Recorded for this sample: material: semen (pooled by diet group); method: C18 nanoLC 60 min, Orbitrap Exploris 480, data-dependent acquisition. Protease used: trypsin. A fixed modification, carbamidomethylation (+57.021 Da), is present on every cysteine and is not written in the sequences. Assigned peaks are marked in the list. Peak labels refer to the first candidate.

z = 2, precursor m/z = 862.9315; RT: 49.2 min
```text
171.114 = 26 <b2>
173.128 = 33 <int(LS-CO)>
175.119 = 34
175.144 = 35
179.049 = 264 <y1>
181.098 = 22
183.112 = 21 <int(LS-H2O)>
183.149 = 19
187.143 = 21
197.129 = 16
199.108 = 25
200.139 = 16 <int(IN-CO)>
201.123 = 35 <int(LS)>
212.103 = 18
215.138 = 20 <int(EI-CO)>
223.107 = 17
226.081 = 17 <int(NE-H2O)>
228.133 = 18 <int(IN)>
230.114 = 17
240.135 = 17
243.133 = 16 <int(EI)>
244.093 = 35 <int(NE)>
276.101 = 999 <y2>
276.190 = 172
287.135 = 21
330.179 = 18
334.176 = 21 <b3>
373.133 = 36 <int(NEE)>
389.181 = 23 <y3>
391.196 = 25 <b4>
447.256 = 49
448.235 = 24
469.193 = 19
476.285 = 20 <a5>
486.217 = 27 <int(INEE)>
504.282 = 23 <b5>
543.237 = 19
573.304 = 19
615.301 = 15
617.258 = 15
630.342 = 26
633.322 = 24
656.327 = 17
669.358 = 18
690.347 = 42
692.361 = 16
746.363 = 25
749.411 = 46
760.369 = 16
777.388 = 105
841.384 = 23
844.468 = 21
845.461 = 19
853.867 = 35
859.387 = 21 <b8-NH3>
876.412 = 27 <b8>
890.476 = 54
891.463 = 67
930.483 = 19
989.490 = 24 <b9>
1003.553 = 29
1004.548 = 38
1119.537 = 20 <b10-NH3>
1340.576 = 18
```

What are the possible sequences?
GLYGINEEIFLSIPC [firm]

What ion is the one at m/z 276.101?
The ion y2 accounts for m/z 276.101: the last 2 residues (PC), charge 1+.

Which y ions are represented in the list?
y1, y2 and y3.